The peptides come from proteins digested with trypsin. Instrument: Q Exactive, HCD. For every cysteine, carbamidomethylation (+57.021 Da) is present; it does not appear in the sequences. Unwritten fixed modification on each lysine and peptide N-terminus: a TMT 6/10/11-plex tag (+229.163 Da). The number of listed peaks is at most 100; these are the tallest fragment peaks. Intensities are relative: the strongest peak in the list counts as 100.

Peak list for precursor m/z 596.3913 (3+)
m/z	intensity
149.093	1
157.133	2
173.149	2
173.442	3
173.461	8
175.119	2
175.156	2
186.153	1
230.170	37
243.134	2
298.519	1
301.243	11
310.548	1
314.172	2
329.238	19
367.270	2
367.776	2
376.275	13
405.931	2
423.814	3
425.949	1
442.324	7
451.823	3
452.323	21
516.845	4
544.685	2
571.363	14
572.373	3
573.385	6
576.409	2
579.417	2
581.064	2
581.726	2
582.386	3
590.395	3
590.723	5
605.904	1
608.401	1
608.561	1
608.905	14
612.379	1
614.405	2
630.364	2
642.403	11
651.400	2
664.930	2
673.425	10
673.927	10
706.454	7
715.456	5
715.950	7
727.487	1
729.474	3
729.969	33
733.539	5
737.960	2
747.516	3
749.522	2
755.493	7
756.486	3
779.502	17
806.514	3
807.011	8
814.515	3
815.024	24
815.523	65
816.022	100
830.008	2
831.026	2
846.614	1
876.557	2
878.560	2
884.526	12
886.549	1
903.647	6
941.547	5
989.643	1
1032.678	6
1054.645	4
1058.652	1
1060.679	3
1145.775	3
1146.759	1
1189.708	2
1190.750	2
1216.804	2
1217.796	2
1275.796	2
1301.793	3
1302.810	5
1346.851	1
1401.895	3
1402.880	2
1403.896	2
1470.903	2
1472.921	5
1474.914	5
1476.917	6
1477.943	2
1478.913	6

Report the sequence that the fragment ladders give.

The precursor at m/z 596.3913, charge 3+, has a neutral mass of 1786.152 Da.

The y ladder begins at 19.018 (water plus a proton) and is read from the C-terminus:
y1 376.275: +357.257 = K(+229.16)
y2 733.539: +357.264 = K(+229.16)
y3 846.614: +113.075 = L/I
y4 903.647: +57.033 = G
y5 1032.678: +129.031 = E
y6 1145.775: +113.097 = L/I
y7 1216.804: +71.029 = A
From the last y ion to the whole peptide (MH+): 570.36 = an unresolved gap

b ions: N-terminus first, starting mass one proton (1.007):
b1 329.238: +328.231 = V with the terminal +229.16
b2 442.324: +113.086 = L/I
b3 571.363: +129.039 = E
b4 642.403: +71.040 = A
b5 755.493: +113.090 = L/I
b6 884.526: +129.033 = E
b7 941.547: +57.021 = G
b8 1054.645: +113.098 = L/I
Step from the last b ion to MH+ less water: 714.50 = tentatively K(+229.16) + K(+229.16)

So the match is VLEALEGLKK, and its mass works out to 1786.154 Da. The ladders do not distinguish L from I.

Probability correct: 0.99
Interpreted peaks:
- 230.170: whole tag
- 301.243: a1
- 314.172: internal LEA
- 329.238: b1
- 367.270: y2++
- 376.275: y1
- 423.814: y3++
- 442.324: b2
- 452.323: y4++
- 516.845: y5++
- 571.363: b3
- 573.385: y6++
- 590.395: prec-H2O+++
- 590.723: prec-NH3+++
- 608.905: y7++
- 614.405: a4
- 642.403: b4
- 673.425: y8++
- 673.927: y8++ isotope
- 706.454: b9++
- 727.487: a5
- 729.969: y9++
- 733.539: y2
- 755.493: b5
- 846.614: y3
- 884.526: b6
- 903.647: y4
- 941.547: b7
- 1032.678: y5
- 1054.645: b8
- 1145.775: y6
- 1216.804: y7